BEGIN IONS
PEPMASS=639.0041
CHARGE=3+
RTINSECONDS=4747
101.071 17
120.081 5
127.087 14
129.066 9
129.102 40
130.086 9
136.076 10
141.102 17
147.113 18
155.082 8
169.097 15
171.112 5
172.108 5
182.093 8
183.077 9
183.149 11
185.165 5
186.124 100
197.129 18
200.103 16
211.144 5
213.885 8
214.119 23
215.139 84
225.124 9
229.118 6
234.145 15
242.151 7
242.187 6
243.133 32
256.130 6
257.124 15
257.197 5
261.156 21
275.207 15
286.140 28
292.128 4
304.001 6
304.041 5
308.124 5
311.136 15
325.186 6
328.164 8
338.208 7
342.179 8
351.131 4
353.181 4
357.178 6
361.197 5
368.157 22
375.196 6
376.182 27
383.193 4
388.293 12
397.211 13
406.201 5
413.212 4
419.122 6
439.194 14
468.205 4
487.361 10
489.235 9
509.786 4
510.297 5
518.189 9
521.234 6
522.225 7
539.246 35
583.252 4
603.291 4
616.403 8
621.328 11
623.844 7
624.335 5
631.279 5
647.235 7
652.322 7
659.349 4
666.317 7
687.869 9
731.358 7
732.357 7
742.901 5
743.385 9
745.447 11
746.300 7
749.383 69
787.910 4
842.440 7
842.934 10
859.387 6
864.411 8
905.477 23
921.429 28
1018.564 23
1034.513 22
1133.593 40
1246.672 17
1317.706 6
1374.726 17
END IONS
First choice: NVQAQGAIDLC(+57.02)EEVIKK (very strong)
Mass error: +1.3 ppm; Bonds covered: 15 of 16; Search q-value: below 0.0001; Protein: Diguanylate cyclase (GGDEF) domain protein (HCBAA847_0436, A0AAI8MLB4); Location: 286-302; Species: Helicobacter cinaedi; Neutral mass: 1913.990 Da
Marked peaks:
- Q immonium, 101.071
- y1-H2O, 129.102
- y1-NH3, 130.086
- y1, 147.113
- a2, 186.124
- b2, 214.119
- GAI internal, 242.151
- AQG internal, 257.124
- y2-H2O, 257.197
- y2, 275.207
- QAQ internal, 328.164
- b3, 342.179
- GAID internal, 357.178
- y3, 388.293
- b4, 413.212
- C(+57.02)EE internal, 419.122
- y4, 487.361
- y8++, 509.786
- DLC(+57.02)E internal, 518.189
- y5, 616.403
- y10++, 623.844
- y11++, 659.349
- y12++, 687.869
- y13-H2O++, 742.901
- y13-NH3++, 743.385
- y6, 745.447
- y15-H2O++, 842.440
- y15-NH3++, 842.934
- y7, 905.477
- y8, 1018.564
- y9, 1133.593
- y10, 1246.672
- y11, 1317.706
- y12, 1374.726

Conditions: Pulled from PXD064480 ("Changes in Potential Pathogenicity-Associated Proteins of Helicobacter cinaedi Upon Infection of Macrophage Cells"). The sample analysed here came from Helicobacter cinaedi CCUG 18818 = ATCC BAA-847. Bacterial cells lysed in SDS/urea, reduced with DTT, alkylated with iodoacetamide, trypsin digested, StageTip desalted; nanoLC on 50 cm C18 column, Q Exactive HF-X DDA top-15 HCD; Mascot and X! Tandem search. Sample details: strain: ATCC BAA-847. Digest: trypsin.